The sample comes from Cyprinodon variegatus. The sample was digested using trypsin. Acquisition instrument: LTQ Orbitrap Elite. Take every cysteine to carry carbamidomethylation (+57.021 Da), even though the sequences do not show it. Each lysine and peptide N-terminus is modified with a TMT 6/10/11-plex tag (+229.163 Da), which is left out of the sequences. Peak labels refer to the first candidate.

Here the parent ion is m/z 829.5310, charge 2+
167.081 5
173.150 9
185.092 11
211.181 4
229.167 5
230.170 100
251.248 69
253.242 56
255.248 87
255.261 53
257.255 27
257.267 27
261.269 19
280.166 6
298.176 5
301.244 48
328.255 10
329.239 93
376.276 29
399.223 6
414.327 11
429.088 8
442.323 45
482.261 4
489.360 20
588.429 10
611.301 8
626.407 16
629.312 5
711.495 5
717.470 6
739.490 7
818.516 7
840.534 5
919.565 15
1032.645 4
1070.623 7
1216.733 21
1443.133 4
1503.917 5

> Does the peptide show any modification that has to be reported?
None.

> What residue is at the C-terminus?
Lysine (K).

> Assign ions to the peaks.
376.28 -> y1 +K, 489.36 -> y2 +L, 588.43 -> y3 +V, 717.47 -> y4 +E, 818.52 -> y5 +T, 919.57 -> y6 +T, 1032.65 -> y7 +I, 1216.73 -> y9 +PS, 329.24 -> b1 +V, 442.32 -> b2 +L, 626.41 -> b4 +PS, 739.49 -> b5 +I, 840.53 -> b6 +T, 1070.62 -> b8 +TE, 301.24 -> a1, 414.33 -> a2, 711.50 -> a5, 280.17 -> int. LPS-H2O, 298.18 -> int. LPS, 399.22 -> int. PSIT, 629.31 -> int. PSITTE, 230.17 -> tag ion

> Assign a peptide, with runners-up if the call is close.
VLPSITTEVLK (prob. 99%)

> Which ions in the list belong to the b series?
b1, b2, b4, b5, b6 and b8.

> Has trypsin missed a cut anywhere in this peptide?
No missed sites.